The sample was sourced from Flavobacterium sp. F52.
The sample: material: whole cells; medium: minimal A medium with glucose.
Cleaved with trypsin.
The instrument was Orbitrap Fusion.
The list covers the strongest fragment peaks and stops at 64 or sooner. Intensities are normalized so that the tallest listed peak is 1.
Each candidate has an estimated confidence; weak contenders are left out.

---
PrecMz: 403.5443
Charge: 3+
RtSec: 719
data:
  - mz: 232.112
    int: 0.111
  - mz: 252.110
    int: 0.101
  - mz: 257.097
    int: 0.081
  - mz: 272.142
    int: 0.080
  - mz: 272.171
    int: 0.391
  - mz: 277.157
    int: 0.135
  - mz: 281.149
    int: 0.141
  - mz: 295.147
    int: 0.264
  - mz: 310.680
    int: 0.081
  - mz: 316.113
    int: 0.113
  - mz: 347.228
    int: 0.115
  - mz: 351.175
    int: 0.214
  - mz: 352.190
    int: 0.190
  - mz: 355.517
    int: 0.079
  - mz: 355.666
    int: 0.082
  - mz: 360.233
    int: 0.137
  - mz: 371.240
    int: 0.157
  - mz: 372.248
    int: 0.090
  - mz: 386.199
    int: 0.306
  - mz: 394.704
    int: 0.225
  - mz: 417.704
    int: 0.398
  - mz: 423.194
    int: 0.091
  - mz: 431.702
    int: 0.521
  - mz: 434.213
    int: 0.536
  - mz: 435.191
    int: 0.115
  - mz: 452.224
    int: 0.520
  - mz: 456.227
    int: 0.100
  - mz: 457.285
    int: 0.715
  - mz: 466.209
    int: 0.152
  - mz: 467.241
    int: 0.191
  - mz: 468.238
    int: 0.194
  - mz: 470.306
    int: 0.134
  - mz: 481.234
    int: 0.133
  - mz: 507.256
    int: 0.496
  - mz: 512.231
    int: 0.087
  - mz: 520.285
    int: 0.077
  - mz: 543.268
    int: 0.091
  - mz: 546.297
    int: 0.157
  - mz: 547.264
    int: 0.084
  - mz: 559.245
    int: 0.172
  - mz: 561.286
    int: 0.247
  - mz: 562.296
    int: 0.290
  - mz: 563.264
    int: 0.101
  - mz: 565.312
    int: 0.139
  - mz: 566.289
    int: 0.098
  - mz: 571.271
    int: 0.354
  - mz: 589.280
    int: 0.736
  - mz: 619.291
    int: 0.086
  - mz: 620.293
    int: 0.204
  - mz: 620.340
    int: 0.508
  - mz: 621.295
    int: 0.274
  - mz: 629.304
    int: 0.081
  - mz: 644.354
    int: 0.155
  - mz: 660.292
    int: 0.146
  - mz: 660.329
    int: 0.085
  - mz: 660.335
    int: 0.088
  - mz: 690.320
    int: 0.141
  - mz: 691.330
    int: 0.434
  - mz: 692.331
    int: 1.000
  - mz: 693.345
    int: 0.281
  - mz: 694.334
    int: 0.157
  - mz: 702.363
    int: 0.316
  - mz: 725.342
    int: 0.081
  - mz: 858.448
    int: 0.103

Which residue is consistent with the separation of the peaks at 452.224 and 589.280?
The interval measures 137.056 and matches histidine (H), residue mass 137.059.

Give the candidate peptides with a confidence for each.
HNVTHLC(cam)VTK
How sure: very high
Other possibilities: none found

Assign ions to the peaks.
252.110: b2; 295.147: b5²⁺; 310.680: y5²⁺; 347.228: y3; 351.175: b3; 423.194: b7-NH3²⁺; 431.702: b7²⁺; 434.213: b4-H2O; 435.191: b4-NH3; 452.224: b4; 481.234: b8²⁺; 507.256: y4; 561.286: a5; 571.271: b5-H2O; 589.280: b5; 620.340: y5; 702.363: b6; 858.448: y7